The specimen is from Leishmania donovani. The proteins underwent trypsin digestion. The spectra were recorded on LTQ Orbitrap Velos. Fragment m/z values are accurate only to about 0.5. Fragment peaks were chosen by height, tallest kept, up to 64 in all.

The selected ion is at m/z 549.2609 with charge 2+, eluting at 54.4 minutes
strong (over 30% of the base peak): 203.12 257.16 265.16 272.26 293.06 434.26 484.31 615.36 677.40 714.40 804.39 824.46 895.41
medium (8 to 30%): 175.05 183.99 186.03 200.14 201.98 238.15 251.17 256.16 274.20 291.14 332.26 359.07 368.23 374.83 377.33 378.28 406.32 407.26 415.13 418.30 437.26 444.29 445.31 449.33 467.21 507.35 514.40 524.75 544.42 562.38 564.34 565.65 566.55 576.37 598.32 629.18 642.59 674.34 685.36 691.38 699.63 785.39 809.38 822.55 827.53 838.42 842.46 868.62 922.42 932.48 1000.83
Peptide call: TTAFENC[+57.0215]VR - 0.98
Modifications: carbamidomethylation on C7 | Formula: C45H72N14O16S | Calculated monoisotopic mass: 1096.4971 Da | Explained intensity: 22% | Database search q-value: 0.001 | Protein match: Leucine carboxyl methyltransferase 1 (CGC20_29870, A0A3Q8IGT9) | Measured neutral mass: 1096.507 Da
Peak annotations: {"y(1) or a(2)": 175.05, "b(2)": 203.12, "b(3)-H2O or y(2)-H2O": 256.16, "b(3) or y(2)": 274.20, "y(3)": 434.26, "y(5)": 677.40, "y(6)": 824.46, "y(7)": 895.41}